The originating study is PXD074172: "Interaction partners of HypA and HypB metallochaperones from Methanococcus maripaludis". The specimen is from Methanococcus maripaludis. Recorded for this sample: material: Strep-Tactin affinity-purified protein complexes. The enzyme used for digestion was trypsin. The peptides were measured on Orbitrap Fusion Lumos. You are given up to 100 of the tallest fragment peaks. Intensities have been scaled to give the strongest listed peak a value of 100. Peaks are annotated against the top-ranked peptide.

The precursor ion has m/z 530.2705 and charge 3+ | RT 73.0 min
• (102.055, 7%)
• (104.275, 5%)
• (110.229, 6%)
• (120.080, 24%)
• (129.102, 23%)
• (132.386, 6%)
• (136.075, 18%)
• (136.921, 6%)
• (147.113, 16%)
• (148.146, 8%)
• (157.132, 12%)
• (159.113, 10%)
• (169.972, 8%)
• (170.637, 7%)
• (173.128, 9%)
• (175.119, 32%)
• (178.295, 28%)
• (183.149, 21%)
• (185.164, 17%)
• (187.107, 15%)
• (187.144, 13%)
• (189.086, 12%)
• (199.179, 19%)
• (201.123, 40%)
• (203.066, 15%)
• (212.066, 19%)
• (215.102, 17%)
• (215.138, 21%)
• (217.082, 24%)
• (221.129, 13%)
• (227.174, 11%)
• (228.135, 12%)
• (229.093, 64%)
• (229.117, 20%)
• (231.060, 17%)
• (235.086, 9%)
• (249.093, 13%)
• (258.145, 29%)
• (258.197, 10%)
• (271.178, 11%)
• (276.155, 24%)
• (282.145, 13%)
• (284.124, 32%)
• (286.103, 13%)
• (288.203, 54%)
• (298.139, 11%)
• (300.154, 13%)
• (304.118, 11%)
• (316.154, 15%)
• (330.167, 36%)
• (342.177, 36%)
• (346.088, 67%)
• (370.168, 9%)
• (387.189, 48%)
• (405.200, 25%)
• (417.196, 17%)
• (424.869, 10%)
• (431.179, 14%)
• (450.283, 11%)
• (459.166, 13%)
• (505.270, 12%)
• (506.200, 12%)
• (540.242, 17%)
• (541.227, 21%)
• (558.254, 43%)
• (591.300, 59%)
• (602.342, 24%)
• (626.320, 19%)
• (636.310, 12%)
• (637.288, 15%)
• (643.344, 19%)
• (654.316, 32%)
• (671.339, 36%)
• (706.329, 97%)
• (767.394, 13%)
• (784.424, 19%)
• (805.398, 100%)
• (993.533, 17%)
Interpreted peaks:
147.113	y1 +K
276.155	y2 +E
405.200	y3 +E
591.300	y5 +SV
706.329	y6 +D
805.398	y7 +V
229.093	b2 +NN
342.177	b3 +I
558.254	b5 +TD
671.339	b6 +L
784.424	b7 +I
129.102	y1-H2O
258.145	y2-H2O
387.189	y3-H2O
212.066	b2-NH3
540.242	b5-H2O
541.227	b5-NH3
654.316	b6-NH3
767.394	b7-NH3
643.344	a6
159.113	int(SV-CO)
187.107	int(SV)
187.144	int(IT-CO)
189.086	int(TD-CO)
199.179	int(LI-CO)
201.123	int(DL-CO)
203.066	int(DS)
215.102	int(VD)
215.138	int(IT)
217.082	int(TD)
227.174	int(LI)
228.135	int(NI)
229.117	int(DL)
298.139	int(SVE-H2O)
316.154	int(SVE)
330.167	int(ITD)
431.179	int(DSVE)
102.055	imm. E
Best candidate: NNITDLIVDSVEEK (0.75); NNLTDLIVDSVEEK (0.20)
Observed mass: 1587.790 Da